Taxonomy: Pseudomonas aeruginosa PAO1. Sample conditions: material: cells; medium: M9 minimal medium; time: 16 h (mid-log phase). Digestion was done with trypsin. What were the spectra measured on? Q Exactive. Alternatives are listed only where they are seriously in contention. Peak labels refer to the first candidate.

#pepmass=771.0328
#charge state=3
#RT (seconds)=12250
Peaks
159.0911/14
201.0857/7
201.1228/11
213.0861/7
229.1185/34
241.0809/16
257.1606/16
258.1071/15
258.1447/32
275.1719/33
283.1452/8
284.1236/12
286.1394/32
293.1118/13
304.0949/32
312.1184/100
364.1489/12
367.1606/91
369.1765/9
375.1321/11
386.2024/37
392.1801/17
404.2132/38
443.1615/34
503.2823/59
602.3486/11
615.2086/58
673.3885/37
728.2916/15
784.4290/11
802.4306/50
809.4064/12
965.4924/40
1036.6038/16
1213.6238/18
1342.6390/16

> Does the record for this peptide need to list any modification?
Modified: yes (cyclisation to pyroglutamate on the N-terminus).

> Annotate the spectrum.
275.1719 → y2
404.2132 → y3
503.2823 → y4
602.3486 → y5
673.3885 → y6
802.4306 → y7
965.4924 → y8
1342.6390 → y11
241.0809 → b2
312.1184 → b3
443.1615 → b4
615.2086 → b6
728.2916 → b7
257.1606 → y2-18
258.1447 → y2-17
386.2024 → y3-18
213.0861 → a2
284.1236 → a3
201.0857 → int EA
201.1228 → int DL-28
229.1185 → int DL
258.1071 → int QE
286.1394 → int GDL
293.1118 → int YE
304.0949 → int MGD
364.1489 → int YEA
375.1321 → int AMGD

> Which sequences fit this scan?
[Gln->pyro-Glu]-QEAMGDLIQETFYEAVVEQK (99%)

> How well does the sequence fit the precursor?
Theoretical m/z = 771.0315, thus error = +1.7 ppm.

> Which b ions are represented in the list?
b2, b3, b4, b6 and b7.

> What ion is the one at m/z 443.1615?
m/z 443.1615 is b4: the first 4 residues (QEAM), charge 1+.

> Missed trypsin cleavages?
Count: 0.